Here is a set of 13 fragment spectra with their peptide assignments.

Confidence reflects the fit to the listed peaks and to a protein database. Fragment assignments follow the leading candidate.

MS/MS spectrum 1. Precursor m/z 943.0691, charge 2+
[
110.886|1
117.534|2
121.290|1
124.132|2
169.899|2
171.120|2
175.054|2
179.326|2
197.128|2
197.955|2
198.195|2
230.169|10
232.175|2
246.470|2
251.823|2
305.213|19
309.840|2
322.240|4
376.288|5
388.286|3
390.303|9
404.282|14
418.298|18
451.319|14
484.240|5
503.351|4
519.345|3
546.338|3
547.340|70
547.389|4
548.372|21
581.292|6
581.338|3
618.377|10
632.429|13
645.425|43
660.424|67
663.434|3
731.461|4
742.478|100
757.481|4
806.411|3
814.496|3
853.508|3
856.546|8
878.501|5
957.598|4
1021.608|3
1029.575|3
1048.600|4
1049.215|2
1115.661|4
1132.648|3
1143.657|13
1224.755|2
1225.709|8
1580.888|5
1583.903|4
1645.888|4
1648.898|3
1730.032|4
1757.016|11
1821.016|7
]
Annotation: 451.319: y1 +K(+304.21), 548.372: y2 +P, 645.425: y3 +P, 742.478: y4 +P, 1225.709: y9, 418.298: b1 +(+304.21)-L, 547.340: b2 +E, 660.424: b3 +I, 757.481: b4 +P, 856.546: b5 +V, 957.598: b6 +T, 1143.657: b8 +GE, 853.508: y5-H2O, 390.303: a1, 519.345: a2, 632.429: a3, 1115.661: a8, 197.128: int PV, 484.240: int PVTGE, 581.292: int PVTGEP, 305.213: tag ion
Potential peptides:
1. (+304.21)-LEIPVTGEPPPK(+304.21) (prob. 0.99)

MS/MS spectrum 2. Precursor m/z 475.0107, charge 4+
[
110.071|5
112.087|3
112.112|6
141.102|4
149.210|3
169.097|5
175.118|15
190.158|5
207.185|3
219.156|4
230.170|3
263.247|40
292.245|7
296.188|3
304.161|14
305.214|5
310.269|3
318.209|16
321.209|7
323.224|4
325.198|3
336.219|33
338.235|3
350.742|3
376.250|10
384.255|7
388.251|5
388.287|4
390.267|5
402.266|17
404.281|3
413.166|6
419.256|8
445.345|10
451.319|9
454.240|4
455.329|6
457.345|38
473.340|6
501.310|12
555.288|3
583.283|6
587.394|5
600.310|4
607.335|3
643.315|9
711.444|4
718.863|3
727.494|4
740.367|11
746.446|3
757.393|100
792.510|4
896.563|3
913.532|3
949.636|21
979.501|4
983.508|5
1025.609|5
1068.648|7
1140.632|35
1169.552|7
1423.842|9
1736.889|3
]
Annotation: 175.118: y1 +R, 304.161: y2 +E, 757.393: y6, 1169.552: y10, 718.863: y13++ +GPL, 896.563: b6, 1025.609: b7 +E, 1140.632: b8 +D, 643.315: y5-NH3, 740.367: y6-NH3, 501.310: b2-NH3, 711.444: b4-NH3, 587.394: a3, 325.198: int PAR, 413.166: int PAED, 454.240: int PARE, 583.283: int PAREE, 112.087: imm(R-NH3), 305.214: tag ion
Potential peptides:
1. (+304.21)-RGPLPAEDPAREER (prob. 0.99)

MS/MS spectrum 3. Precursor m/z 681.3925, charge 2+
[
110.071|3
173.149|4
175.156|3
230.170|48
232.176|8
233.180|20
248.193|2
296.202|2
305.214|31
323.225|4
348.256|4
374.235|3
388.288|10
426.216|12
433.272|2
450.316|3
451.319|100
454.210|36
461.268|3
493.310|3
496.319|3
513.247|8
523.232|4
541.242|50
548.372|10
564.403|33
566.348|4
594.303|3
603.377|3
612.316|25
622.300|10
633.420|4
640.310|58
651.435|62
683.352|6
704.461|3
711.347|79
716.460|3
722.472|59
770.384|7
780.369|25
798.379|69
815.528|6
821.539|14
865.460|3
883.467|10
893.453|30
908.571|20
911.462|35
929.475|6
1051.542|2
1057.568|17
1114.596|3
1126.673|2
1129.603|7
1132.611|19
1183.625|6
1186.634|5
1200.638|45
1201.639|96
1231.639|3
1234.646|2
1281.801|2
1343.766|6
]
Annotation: 451.319: y1 +K[+304.2071], 564.403: y2 +I, 651.435: y3 +S, 722.472: y4 +A, 821.539: y5 +V, 908.571: y6 +S, 454.210: b1 +[+304.2071]-C[+45.9877], 541.242: b2 +S, 640.310: b3 +V, 711.347: b4 +A, 798.379: b5 +S, 911.462: b6 +I, 633.420: y3-H2O, 704.461: y4-H2O, 523.232: b2-H2O, 622.300: b3-H2O, 780.369: b5-H2O, 893.453: b6-H2O, 426.216: a1, 513.247: a2, 612.316: a3, 683.352: a4, 770.384: a5, 883.467: a6, 305.214: tag ion
Potential peptides:
1. [+304.2071]-C[+45.9877]SVASIK[+304.2071] (prob. 0.90)

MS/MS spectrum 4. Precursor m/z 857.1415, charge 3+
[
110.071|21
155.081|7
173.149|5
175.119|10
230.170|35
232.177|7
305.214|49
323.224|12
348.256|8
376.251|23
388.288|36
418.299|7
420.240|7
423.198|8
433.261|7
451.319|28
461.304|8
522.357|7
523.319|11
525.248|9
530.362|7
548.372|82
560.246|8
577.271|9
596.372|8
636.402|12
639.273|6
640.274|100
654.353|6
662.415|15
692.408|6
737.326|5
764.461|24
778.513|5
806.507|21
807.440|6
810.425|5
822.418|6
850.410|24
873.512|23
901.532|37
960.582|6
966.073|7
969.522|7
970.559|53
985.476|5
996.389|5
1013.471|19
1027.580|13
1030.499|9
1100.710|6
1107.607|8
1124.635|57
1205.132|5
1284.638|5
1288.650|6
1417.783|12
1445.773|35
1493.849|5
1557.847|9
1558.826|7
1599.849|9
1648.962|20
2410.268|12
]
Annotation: 451.319: y1 +K[+304.2071], 548.372: y2 +P, 662.415: y3 +N, 873.512: y5 +PN, 970.559: y6 +P, 1027.580: y7 +G, 1124.635: y8 +P, 376.251: b1 +[+304.2071]-A, 525.248: b2 +C[+45.9877], 640.274: b3 +D, 737.326: b4 +P, 850.410: b5 +I, 1013.471: b6 +Y, 1445.773: b7 +K[+304.2071], 1599.849: b9 +PG, 530.362: y2-H2O, 1107.607: y8-NH3, 348.256: a1, 822.418: a5, 985.476: a6, 1417.783: a7, 155.081: int PG, 423.198: int PPNN, 577.271: int PGPPNN, 596.372: int YK[+304.2071], 806.507: int PIYK[+304.2071], 960.582: int PIYK[+304.2071]PG, 305.214: tag ion
Potential peptides:
1. [+304.2071]-AC[+45.9877]DPIYK[+304.2071]PGPPNNPK[+304.2071] (prob. 0.90)

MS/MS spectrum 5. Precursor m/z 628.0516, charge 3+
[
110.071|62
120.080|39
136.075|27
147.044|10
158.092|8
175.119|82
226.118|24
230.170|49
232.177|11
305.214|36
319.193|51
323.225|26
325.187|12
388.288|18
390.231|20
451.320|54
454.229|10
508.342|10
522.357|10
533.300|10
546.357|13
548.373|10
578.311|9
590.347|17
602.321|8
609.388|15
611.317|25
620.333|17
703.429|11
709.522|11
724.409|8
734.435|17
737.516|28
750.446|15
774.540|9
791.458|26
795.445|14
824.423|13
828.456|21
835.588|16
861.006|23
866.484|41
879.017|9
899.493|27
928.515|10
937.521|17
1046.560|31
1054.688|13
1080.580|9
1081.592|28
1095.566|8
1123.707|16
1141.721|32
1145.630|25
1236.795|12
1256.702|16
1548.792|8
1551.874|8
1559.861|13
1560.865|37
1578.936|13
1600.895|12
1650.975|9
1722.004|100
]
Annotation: 175.119: y1 +R, 828.456: y7, 899.493: y8 +A, 1046.560: y9 +F, 1145.630: y10 +V, 737.516: b1 +(+304.21)-K(+304.21), 1054.688: b4 +VFA, 1141.721: b5 +S, 158.092: y1-NH3, 611.317: y5-NH3, 1123.707: b5-H2O, 1236.795: b6-H2O, 709.522: a1, 325.187: int PQV, 454.229: int PQVE, 120.080: imm(F), 305.214: tag ion
Potential peptides:
1. (+304.21)-K(+304.21)VFASLPQVER (prob. 0.99)

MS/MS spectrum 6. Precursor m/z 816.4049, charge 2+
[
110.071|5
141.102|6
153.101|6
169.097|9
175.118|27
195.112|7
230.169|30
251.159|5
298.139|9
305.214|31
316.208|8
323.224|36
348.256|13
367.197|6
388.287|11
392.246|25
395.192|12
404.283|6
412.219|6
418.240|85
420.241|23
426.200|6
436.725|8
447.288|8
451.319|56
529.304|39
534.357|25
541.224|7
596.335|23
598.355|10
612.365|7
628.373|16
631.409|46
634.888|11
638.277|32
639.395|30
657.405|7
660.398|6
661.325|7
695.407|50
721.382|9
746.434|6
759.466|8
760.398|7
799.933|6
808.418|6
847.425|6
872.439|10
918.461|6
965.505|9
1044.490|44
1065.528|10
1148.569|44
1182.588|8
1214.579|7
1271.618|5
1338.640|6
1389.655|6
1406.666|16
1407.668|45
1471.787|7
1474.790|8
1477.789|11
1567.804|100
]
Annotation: 175.118: y1 +R, 418.240: y4 +GSV, 661.325: y7 +GAD, 760.398: y8 +V, 847.425: y9 +S, 918.461: y10 +A, 1065.528: y11 +F, 420.241: b1 +(+304.21)-D, 1214.579: b9, 1148.569: y12-CH4SO, 721.382: b4-CH4SO, 808.418: b5-CH4SO, 392.246: a1, 305.214: tag ion
Potential peptides:
1. (+304.21)-DM(+15.99)FASVGADGSVR (prob. 0.99)

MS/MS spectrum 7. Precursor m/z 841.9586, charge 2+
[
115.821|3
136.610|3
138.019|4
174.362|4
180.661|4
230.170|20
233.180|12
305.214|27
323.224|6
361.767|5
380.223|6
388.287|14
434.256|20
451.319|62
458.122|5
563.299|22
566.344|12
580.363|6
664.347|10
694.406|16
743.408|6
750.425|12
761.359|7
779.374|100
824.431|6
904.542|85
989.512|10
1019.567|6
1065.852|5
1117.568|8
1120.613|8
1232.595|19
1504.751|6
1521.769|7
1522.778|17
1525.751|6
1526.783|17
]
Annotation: 451.319: y1 +K(+304.21), 566.344: y2 +D, 694.406: y3 +Q, 904.542: y5 +PL, 1019.567: y6 +D, 1120.613: y7 +T, 434.256: b1 +(+304.21)-E, 563.299: b2 +E, 664.347: b3 +T, 779.374: b4 +D, 989.512: b6 +PL, 1117.568: b7 +Q, 1232.595: b8 +D, 761.359: b4-H2O, 305.214: tag ion
Potential peptides:
1. (+304.21)-EETDPLQDK(+304.21) (prob. 0.99)

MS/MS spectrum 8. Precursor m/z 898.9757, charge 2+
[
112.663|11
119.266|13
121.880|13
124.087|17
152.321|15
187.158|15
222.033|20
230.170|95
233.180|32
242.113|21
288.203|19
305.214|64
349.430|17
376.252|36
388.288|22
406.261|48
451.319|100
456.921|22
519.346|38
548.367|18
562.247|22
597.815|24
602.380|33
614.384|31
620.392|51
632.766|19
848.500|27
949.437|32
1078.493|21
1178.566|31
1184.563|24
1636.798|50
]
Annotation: 451.319: y1 +K[+304.2071], 614.384: y2 +Y, 949.437: y5 +GC[+45.9877]E, 1078.493: y6 +E, 406.261: b1 +[+304.2071]-T, 519.346: b2 +L, 620.392: b3 +T, 848.500: b5 +VE, 602.380: b3-H2O, 305.214: tag ion
Potential peptides:
1. [+304.2071]-TLTVEGC[+45.9877]EYK[+304.2071] (prob. 0.90)

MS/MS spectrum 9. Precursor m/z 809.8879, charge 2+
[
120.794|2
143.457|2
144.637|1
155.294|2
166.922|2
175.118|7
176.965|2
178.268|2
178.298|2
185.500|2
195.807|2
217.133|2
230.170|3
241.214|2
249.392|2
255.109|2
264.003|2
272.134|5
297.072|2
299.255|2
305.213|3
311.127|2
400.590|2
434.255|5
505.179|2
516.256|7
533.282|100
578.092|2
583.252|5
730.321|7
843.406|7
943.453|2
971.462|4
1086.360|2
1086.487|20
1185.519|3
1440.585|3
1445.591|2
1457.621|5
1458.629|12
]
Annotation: 175.118: y1 +R, 533.282: y4 +PFN, 1185.519: y9, 434.255: b1 +[+304.2071]-E, 583.252: b2 +C[+45.9877], 730.321: b3 +F, 843.406: b4 +L, 971.462: b5 +Q, 1086.487: b6 +D, 272.134: y2-NH3, 516.256: y4-NH3, 297.072: int C[+45.9877]F, 305.213: tag ion
Potential peptides:
1. [+304.2071]-EC[+45.9877]FLQDPFNR (prob. 0.90)

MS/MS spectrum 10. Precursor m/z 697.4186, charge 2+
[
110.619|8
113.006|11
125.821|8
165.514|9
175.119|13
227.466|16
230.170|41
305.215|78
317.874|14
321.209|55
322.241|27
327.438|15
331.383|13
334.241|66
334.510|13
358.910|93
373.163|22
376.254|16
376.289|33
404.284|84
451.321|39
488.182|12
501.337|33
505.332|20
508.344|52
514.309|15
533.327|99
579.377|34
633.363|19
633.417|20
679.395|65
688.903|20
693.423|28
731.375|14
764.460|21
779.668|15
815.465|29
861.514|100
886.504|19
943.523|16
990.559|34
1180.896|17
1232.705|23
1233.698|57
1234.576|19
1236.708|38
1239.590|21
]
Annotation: 451.321: y1 +K(+304.21), 508.344: y2 +G, 579.377: y3 +A, 693.423: y4 +N, 764.460: y5 +A, 861.514: y6 +P, 990.559: y7 +E, 404.284: b1 +(+304.21)-V, 533.327: b2 +E, 815.465: b5 +PAN, 886.504: b6 +A, 943.523: b7 +G, 376.289: a1, 505.332: a2, 688.903: precursor-NH3++, 305.215: tag ion
Potential peptides:
1. (+304.21)-VEPANAGK(+304.21) (prob. 0.99)

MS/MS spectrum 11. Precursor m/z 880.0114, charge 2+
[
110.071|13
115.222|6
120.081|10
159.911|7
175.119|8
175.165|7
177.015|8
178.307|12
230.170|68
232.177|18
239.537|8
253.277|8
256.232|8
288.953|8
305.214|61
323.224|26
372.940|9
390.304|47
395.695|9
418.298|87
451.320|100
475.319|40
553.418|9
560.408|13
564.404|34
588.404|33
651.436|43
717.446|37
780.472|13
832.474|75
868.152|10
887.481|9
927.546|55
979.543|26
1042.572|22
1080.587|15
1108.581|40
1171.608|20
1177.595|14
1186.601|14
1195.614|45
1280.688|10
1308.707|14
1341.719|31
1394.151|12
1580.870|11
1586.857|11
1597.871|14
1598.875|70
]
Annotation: 451.320: y1 +K(+304.21), 564.404: y2 +L, 651.436: y3 +S, 780.472: y4 +E, 927.546: y5 +F, 1042.572: y6 +D, 1171.608: y7 +E, 1341.719: y9 +GL, 418.298: b1 +(+304.21)-L, 475.319: b2 +G, 588.404: b3 +L, 717.446: b4 +E, 832.474: b5 +D, 979.543: b6 +F, 1108.581: b7 +E, 1195.614: b8 +S, 1308.707: b9 +L, 1177.595: b8-H2O, 390.304: a1, 560.408: a3, 1080.587: a7, 120.081: imm(F), 305.214: tag ion
Potential peptides:
1. (+304.21)-LGLEDFESLK(+304.21) (prob. 0.99)

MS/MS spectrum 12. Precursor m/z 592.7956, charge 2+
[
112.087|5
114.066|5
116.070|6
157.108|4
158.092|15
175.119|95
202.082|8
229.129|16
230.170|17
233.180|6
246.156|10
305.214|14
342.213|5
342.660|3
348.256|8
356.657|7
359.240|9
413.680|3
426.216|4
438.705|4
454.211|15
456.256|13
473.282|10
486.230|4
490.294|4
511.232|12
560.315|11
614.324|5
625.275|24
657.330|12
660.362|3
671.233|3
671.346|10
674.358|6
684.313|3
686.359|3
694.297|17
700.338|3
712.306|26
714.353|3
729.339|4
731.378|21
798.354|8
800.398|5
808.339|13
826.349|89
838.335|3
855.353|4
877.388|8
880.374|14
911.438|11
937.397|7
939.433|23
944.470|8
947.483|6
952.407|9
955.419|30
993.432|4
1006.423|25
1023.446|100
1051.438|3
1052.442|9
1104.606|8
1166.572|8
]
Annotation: 175.119: y1 +R, 246.156: y2 +A, 359.240: y3 +L, 473.282: y4 +N, 560.315: y5 +S, 674.358: y6 +N, 731.378: y7 +G, 454.211: b1 +[+304.2071]-C[+45.9877], 511.232: b2 +G, 625.275: b3 +N, 712.306: b4 +S, 826.349: b5 +N, 939.433: b6 +L, 157.108: y1-H2O, 158.092: y1-NH3, 229.129: y2-NH3, 342.213: y3-NH3, 456.256: y4-NH3, 657.330: y6-NH3, 714.353: y7-NH3, 694.297: b4-H2O, 808.339: b5-H2O, 426.216: a1, 684.313: a4, 798.354: a5, 911.438: a6, 202.082: int NS, 112.087: imm(R-NH3), 305.214: tag ion
Potential peptides:
1. [+304.2071]-C[+45.9877]GNSNLAR (prob. 0.90)

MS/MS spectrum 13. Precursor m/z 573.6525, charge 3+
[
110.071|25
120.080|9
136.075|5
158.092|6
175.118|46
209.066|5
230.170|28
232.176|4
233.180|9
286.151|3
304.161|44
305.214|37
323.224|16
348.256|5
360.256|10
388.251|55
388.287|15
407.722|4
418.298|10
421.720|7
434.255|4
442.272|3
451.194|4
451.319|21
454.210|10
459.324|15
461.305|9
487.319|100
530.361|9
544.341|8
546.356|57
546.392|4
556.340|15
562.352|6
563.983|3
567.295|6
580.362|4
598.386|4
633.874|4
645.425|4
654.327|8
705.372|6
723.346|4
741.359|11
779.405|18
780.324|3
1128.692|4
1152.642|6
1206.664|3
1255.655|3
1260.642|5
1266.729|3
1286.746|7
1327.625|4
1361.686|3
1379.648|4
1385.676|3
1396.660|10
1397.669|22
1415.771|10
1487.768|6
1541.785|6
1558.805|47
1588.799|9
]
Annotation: 175.118: y1 +R, 304.161: y2 +E, 1152.642: y7, 454.210: b1 +[+304.2071]-C[+45.9877], 567.295: b2 +L, 654.327: b3 +S, 741.359: b4 +S, 1286.746: b6 +LK[+304.2071], 158.092: y1-NH3, 286.151: y2-H2O, 723.346: b4-H2O, 305.214: tag ion
Potential peptides:
1. [+304.2071]-C[+45.9877]LSSLK[+304.2071]EER (prob. 0.90)

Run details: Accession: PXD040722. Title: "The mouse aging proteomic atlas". The sample is from Mus musculus. Protein digestion was performed with trypsin. Measured on Orbitrap Fusion Lumos.